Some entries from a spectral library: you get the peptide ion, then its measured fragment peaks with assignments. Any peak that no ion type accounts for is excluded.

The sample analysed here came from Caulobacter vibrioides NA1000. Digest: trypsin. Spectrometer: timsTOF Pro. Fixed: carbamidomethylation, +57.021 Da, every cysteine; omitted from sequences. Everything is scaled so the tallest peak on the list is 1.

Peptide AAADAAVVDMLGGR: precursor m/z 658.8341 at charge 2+
-----
(258.110 0.048) = int(AAD)
(289.157 0.062) = y3
(329.147 0.299) = b4
(372.187 0.048) = a5
(400.182 0.288) = b5
(402.240 0.053) = y4
(471.220 0.233) = b6
(533.284 0.099) = y5
(552.276 0.123) = y11++
(570.282 0.143) = b7
(648.319 0.177) = y6
(669.359 0.198) = b8
(747.379 1.000) = y7
(846.448 0.612) = y8
(917.486 0.700) = y9
(988.531 0.174) = y10
(1103.547 0.238) = y11
(1174.596 0.132) = y12
-----
Assignment confidence: confident, 99%

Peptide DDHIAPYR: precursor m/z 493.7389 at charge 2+
-----
(350.107 0.161) = b3-H2O
(368.120 0.514) = b3
(435.234 0.281) = y3
(481.201 0.140) = b4
(489.245 0.025) = y4-NH3
(506.270 1.000) = y4
(552.236 0.124) = b5
(619.355 0.642) = y5
(756.413 0.257) = y6
(986.470 0.564) = prec
-----
Assignment confidence: confident, 99%

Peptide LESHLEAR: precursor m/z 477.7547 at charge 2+
-----
(246.153 0.097) = y2
(338.182 0.024) = int(SHL)
(375.197 0.068) = y3
(412.209 0.084) = y7-H2O++
(439.231 0.037) = a4
(467.227 0.080) = b4
(468.755 0.043) = prec-H2O++
(469.244 0.040) = prec-NH3++
(488.283 0.359) = y4
(580.311 0.040) = b5
(608.317 0.057) = y5-NH3
(625.341 0.313) = y5
(694.365 0.032) = y6-H2O
(709.346 0.037) = b6
(712.373 1.000) = y6
(823.406 0.066) = y7-H2O
(841.416 0.449) = y7
(954.498 0.364) = prec
-----
Assignment confidence: confident, 99%